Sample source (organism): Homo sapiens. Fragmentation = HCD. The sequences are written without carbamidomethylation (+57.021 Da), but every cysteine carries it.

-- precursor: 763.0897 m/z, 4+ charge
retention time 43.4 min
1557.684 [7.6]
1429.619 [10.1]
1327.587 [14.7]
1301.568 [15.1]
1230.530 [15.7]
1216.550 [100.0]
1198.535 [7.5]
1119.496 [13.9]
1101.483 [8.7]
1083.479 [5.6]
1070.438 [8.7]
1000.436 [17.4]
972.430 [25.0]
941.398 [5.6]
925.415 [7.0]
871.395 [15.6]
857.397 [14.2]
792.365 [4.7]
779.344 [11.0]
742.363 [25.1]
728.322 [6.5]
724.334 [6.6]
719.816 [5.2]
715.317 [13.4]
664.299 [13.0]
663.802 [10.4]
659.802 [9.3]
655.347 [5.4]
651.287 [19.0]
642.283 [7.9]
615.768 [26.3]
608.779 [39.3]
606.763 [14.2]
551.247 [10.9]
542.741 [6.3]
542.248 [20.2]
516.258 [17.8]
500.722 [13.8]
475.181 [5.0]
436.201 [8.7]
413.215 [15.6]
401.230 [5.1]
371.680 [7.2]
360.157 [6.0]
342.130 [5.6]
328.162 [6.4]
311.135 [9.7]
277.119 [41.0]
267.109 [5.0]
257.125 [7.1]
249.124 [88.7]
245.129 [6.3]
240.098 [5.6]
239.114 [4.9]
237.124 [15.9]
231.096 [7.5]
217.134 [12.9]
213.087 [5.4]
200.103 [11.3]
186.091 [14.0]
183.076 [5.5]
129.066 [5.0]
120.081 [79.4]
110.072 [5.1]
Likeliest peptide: FEPFRDPEEETEAQQPFDDSLEHEK
Certainty: 0.90
Modifications: none | Calculated mass: 3048.3261 Da | Error: +1.2 ppm | Explained intensity: 74% | Bonds covered: 11 of 24 | Protein: Mitogen-activated protein kinase 13 (MAPK13, O15264) | Organism: Homo sapiens | Precursor neutral mass: 3048.330 Da | Residues the ladder does not order: F1-E2, P3-D6, P7-Q15, E24-K25
Annotated peaks: 110.072: immonium H, 120.081: immonium F, 200.103: internal AQ, 213.087: internal DP, 217.134: internal PF-CO, 231.096: internal ET, 239.114: internal EH-CO, 245.129: internal PF, 249.124: a2, 257.125: internal QQ, 267.109: internal EH, 277.119: b2, 328.162: internal AQQ, 342.130: internal DPE, 360.157: internal PFD, 401.230: internal PFR, 413.215: y3, 436.201: b7-H2O 2+, 475.181: internal PFDD, 500.722: b8-H2O 2+, 516.258: internal PFRD, 542.248: y4, 551.247: y9-H2O 2+, 608.779: y10 2+, 655.347: y5, 663.802: y11-H2O 2+, 664.299: y11-NH3 2+, 728.322: y12-NH3 2+, 742.363: y6, 792.365: b6, 857.397: y7, 871.395: b7-H2O, 925.415: b23 3+, 972.430: y8, 1000.436: b8-H2O, 1101.483: y9-H2O, 1119.496: y9, 1198.535: y10-H2O, 1216.550: y10, 1327.587: y11-NH3